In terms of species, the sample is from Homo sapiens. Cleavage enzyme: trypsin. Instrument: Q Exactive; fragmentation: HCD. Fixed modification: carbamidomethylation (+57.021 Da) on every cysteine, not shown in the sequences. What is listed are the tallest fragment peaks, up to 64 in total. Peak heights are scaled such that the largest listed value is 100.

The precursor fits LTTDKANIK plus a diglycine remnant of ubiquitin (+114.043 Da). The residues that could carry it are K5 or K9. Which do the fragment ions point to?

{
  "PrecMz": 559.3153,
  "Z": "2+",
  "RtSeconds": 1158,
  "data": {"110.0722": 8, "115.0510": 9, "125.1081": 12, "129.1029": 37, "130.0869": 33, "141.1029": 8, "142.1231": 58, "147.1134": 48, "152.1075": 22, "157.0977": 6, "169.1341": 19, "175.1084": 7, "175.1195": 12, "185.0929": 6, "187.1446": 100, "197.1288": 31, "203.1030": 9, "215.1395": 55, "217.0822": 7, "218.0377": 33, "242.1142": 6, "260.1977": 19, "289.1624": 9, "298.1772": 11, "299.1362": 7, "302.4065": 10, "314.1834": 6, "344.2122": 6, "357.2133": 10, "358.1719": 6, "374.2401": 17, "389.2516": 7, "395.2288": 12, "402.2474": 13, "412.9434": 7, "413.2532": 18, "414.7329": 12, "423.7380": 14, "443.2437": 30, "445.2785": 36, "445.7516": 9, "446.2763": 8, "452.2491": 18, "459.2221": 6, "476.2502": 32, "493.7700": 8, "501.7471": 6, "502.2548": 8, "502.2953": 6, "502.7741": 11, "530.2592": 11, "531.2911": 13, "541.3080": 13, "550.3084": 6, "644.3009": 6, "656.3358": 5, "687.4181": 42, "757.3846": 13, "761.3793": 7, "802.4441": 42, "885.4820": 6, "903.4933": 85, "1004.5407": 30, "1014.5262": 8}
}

The modification is located at K5, i.e. LTTDK[+114.0429]ANIK. The signal assigned to y(1) at 147.1134, y(2) at 260.1977 and y(4) at 445.2785 is compatible with K5 and not with K9.

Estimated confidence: 0.99
Marked peaks:
129.1029	y(1)-H2O
130.0869	y(1)-NH3
147.1134	y(1)
175.1084	internal TT-CO
185.0929	internal TT-H2O
187.1446	a(2)
197.1288	b(2)-H2O
203.1030	internal TT
215.1395	b(2)
217.0822	internal TD
260.1977	y(2)
298.1772	b(3)-H2O
314.1834	internal K[+114.0429]A
344.2122	y(5)^2+
357.2133	y(3)-NH3
358.1719	internal DK[+114.0429]
374.2401	y(3)
443.2437	y(7)-H2O^2+
445.2785	y(4)
452.2491	y(7)^2+
459.2221	internal TDK[+114.0429]
493.7700	y(8)-H2O^2+
502.7741	y(8)^2+
530.2592	internal TDK[+114.0429]A
541.3080	internal K[+114.0429]ANI
550.3084	parent-H2O^2+
687.4181	y(5)
802.4441	y(6)
885.4820	y(7)-H2O
903.4933	y(7)
1004.5407	y(8)